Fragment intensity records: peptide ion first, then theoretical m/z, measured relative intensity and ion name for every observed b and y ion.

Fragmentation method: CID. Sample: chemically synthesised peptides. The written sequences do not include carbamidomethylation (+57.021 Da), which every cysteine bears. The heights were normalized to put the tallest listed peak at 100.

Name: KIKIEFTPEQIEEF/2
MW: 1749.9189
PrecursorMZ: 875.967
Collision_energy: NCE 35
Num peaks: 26
370.28 3 b3
424.17 2 y3
483.37 7 b4
537.26 2 y4
607.84 6 b10(2+)
612.41 9 b5
664.38 11 b11(2+)
665.31 6 y5
728.91 48 b12(2+)
759.48 23 b6
793.43 100 b13(2+)
794.36 10 y6
811.92 2 y13(2+)
860.52 64 b7
891.41 36 y7
957.58 3 b8
992.46 18 y8
1086.62 16 b9
1139.53 5 y9
1214.68 18 b10
1268.57 5 y10
1327.76 27 b11
1381.65 4 y11
1456.80 10 b12
1509.75 5 y12
1622.83 2 y13

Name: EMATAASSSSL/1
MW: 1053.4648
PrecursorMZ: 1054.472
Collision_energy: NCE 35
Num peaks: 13
393.20 3 y4
480.23 29 y5
504.21 16 b5
551.27 58 y6
575.25 82 b6
622.30 55 y7
662.28 61 b7
723.35 61 y8
749.31 76 b8
794.39 42 y9
836.35 100 b9
923.38 97 b10
925.43 5 y10

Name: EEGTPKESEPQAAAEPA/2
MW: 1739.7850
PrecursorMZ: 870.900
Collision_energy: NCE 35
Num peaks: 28
259.09 6 b2
316.15 6 y3
387.19 11 y4
417.16 4 b4
458.22 4 y5
529.26 9 y6
542.74 4 b10(2+)
642.31 7 b6
657.32 7 y7
662.82 24 y13(2+)
677.81 11 b13(2+)
713.33 17 b14(2+)
741.86 48 y15(2+)
754.37 100 y8
771.35 11 b7
777.85 11 b15(2+)
806.38 13 y16(2+)
826.38 54 b16(2+)
858.38 4 b8
970.45 11 y10
987.43 65 b9
1084.48 4 b10
1099.49 4 y11
1212.54 9 b11
1283.57 24 b12
1324.64 33 y13
1354.61 39 b13
1554.69 6 b15

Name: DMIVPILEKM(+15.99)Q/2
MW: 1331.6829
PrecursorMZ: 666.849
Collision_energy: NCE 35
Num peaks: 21
247.07 14 b2
294.11 2 y2
332.67 2 y5(2+)
360.16 45 b3
422.21 8 y3
437.74 8 y7(2+)
459.23 37 b4
487.27 8 y8(2+)
543.82 4 y9(2+)
551.25 7 y4
556.28 1 b5
593.81 2 b10(2+)
609.34 1 y10(2+)
777.42 2 y6
782.45 5 b7
874.47 100 y7
911.49 7 b8
973.54 14 y8
1039.59 2 b9
1086.62 2 y9
1186.62 6 b10

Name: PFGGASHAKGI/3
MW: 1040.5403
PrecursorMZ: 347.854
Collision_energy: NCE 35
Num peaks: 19
132.10 2 y1
189.12 3 y2
245.13 11 b2
263.16 9 y5(2+)
302.15 2 b3
306.68 3 y6(2+)
317.22 3 y3
327.65 7 b7(2+)
342.20 5 y7(2+)
370.71 6 y8(2+)
388.26 11 y4
399.22 100 y9(2+)
427.22 4 b9(2+)
430.21 2 b5
455.73 5 b10(2+)
472.75 89 y10(2+)
517.24 2 b6
525.31 4 y5
612.35 2 y6

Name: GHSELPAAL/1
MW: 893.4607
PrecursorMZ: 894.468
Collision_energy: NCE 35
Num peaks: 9
282.12 1 b3
371.23 15 y4
411.16 9 b4
484.31 7 y5
524.25 100 b5
621.30 3 b6
692.34 18 b7
700.39 4 y7
763.37 89 b8

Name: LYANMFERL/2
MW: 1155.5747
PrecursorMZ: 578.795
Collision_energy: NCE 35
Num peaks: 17
277.15 33 b2
288.20 13 y2
348.19 11 b3
417.25 21 y3
440.72 4 y7(2+)
462.23 8 b4
513.25 53 b8(2+)
522.25 10 y8(2+)
564.31 51 y4
593.28 8 b5
695.35 16 y5
740.34 4 b6
809.40 33 y6
869.39 5 b7
880.43 100 y7
1025.49 2 b8
1043.50 5 y8

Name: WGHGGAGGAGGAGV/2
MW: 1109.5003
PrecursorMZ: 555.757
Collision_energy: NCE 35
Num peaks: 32
175.11 8 y2
244.11 1 b2
246.14 7 y3
303.17 5 y4
312.14 3 b7(2+)
340.65 2 b8(2+)
360.19 18 y5
376.17 3 b9(2+)
381.17 14 b3
404.68 3 b10(2+)
431.22 4 y6
433.19 26 b11(2+)
434.21 3 y12(2+)
438.19 13 b4
462.72 5 y13(2+)
468.71 100 b12(2+)
488.25 43 y7
495.21 8 b5
497.22 96 b13(2+)
545.27 10 y8
566.25 11 b6
616.30 3 y9
623.27 9 b7
673.33 4 y10
680.29 9 b8
730.35 6 y11
751.33 32 b9
808.35 22 b10
865.37 28 b11
924.43 3 y13
936.41 38 b12
993.43 6 b13